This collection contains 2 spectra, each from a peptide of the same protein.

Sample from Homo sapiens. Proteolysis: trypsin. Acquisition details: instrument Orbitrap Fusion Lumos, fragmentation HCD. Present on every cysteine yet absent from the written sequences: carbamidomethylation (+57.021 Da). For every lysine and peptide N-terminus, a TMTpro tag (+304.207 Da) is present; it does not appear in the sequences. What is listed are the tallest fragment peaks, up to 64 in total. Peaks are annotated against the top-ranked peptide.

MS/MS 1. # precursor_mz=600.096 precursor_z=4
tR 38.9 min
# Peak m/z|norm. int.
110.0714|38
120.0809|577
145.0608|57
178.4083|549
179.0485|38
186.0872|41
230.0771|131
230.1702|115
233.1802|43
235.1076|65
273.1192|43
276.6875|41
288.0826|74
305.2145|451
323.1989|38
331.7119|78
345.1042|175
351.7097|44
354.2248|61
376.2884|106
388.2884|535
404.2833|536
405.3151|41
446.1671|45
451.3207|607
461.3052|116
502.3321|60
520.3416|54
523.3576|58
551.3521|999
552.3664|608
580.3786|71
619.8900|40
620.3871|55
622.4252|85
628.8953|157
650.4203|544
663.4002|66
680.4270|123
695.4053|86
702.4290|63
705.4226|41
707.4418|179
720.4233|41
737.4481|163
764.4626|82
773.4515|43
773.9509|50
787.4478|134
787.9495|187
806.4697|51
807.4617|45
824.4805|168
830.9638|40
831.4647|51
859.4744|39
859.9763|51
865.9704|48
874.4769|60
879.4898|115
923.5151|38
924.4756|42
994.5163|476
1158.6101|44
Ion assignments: b2+ (551.3521), y2+ (552.3664), y1+ (451.3207), imm F (120.0809), b3+ (650.4203), b1+ (404.2833), b7+ (994.5163), cleaved tag (305.2145), b9++ M+1 (787.9495), b4+ (707.4418), internal GGDD (345.1042), y5+ (824.4805), y4+ (737.4481), y6++ (628.8953), b9++ (787.4478), internal GGD (230.0771), y3+ (680.4270), b6+ (879.4898), a1+ (376.2884), internal DFK (695.4053), a3+ (622.4252), b5+ (764.4626), y3-H2O++ (331.7119), internal GDD (288.0826), internal FK (580.3786), y3-NH3+ (663.4002), y7++ (702.4290), internal KS-H2O (502.3321), y11++ (874.4769), a2+ (523.3576), internal SG (145.0608), y6-NH3++ (620.3871), internal KS (520.3416), b10++ M+1 (831.4647), y5-H2O+ (806.4697), b11++ M+1 (859.9763), y11-NH3++ (865.9704), y5-NH3+ (807.4617), internal SGQ (273.1192), y4-NH3+ (720.4233), internal KSGQ (705.4226), internal GQ (186.0872), y2++ (276.6875), b10++ (830.9638), y6-H2O++ (619.8900), b11++ (859.4744)
Proposed peptide: VFVGGDDFKSGQTK - 99%

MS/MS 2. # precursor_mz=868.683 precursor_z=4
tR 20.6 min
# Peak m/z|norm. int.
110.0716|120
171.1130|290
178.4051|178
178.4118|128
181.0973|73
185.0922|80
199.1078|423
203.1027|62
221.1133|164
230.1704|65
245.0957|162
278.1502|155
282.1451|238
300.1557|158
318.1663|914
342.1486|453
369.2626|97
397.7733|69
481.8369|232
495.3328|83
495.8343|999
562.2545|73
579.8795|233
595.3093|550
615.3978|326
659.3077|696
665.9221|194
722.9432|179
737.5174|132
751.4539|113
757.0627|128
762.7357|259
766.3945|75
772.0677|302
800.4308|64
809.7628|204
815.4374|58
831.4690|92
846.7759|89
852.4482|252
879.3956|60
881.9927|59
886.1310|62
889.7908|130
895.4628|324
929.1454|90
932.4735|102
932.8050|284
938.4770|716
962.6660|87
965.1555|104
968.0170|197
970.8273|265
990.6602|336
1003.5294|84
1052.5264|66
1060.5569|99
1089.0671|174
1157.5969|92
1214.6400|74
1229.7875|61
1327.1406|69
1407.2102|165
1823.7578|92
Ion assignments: b4++ (495.8343), y3+ (318.1663), b22+++ (938.4770), y6+ (659.3077), y6-CH4SO+ (595.3093), internal PPM(ox) (342.1486), internal PT (199.1078), b4+ (990.6602), b7++ (615.3978), b21+++ (895.4628), b18+++ (772.0677), internal PT-CO (171.1130), b23+++ (970.8273), b20+++ (852.4482), b6++ (579.8795), b19+++ (809.7628), b14++ (968.0170), b8++ (665.9221), b9++ (722.9432), b17++ (1089.0671), b22++ (1407.2102), y2+ (221.1133), internal PM(ox) (245.0957), y3-H2O+ (300.1557), b1+ (737.5174), imm H (110.0716), b10++ (751.4539), b16++ (1060.5569), b1++ (369.2626), b11++ (831.4690), b18++ (1157.5969), a4+ (962.6660), b15++ (1003.5294), internal PT-H2O (181.0973), y5+ (562.2545), b2++ (397.7733), y2-H2O+ (203.1027), b7+ (1229.7875), b12++ (881.9927)
Proposed peptide: KGPVPAATNGCTGDANGHLQEEPPM(ox)PTT - 99%

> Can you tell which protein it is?
Inositol-3-phosphate synthase 1 (ISYNA1, Q9NPH2).

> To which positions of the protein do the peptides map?
VFVGGDDFKSGQTK (297-310), KGPVPAATNGCTGDANGHLQEEPPMPTT (531-558).

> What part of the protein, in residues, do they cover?
42 of 558 residues (8%).